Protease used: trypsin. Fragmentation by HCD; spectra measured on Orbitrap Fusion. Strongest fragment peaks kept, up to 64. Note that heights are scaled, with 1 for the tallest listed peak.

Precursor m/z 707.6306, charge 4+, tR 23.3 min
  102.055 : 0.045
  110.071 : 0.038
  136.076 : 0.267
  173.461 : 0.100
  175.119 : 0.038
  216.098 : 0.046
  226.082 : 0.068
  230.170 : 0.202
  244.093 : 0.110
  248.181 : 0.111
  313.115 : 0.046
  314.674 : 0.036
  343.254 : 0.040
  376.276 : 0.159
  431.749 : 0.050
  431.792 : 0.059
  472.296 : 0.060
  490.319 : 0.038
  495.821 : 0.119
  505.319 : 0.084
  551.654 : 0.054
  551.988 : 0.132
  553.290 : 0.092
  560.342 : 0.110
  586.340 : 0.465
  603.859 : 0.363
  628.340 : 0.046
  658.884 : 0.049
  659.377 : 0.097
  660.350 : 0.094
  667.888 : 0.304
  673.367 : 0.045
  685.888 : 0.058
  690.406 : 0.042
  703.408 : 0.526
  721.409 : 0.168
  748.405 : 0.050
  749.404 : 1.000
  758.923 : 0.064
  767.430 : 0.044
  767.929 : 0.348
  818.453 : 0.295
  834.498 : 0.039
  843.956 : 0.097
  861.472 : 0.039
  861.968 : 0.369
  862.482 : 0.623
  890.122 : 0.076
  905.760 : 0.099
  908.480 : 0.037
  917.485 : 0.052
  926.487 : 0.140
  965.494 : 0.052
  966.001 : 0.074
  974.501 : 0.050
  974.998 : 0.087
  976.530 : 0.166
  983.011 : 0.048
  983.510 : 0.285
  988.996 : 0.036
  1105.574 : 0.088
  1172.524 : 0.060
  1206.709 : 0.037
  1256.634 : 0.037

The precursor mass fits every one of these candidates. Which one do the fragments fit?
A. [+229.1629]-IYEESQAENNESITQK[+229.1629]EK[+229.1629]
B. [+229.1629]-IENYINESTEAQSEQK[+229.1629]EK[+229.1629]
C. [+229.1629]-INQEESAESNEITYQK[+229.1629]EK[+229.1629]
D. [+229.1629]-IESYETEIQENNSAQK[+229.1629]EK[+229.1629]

[+229.1629]-IENYINESTEAQSEQK[+229.1629]EK[+229.1629], choice B.

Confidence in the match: 99%
What each peak is: 749.404 is b4+, 862.482 is b5+, 703.408 is y8++, 586.340 is b3+, 861.968 is y11++, 603.859 is y6++, 767.929 is y9++, 667.888 is y7++, 818.453 is y10++, 983.510 is y13++, 136.076 is Y immonium, 230.170 is cleaved tag, 721.409 is a4+, 976.530 is b6+, 376.276 is y1+, 926.487 is y12++, 495.821 is y4++, 244.093 is internal EN, 560.342 is y5++, 659.377 is y7-NH3++, 1105.574 is b7+, 974.998 is y13-NH3++, 505.319 is y2+, 226.082 is internal EN-H2O, 758.923 is y9-H2O++, 472.296 is b2+, 431.792 is y3++, 917.485 is y12-H2O++, 974.501 is y13-H2O++, 658.884 is y7-H2O++, 216.098 is internal QS, 102.055 is E immonium, 343.254 is b1+, 834.498 is a5+, 1206.709 is y6+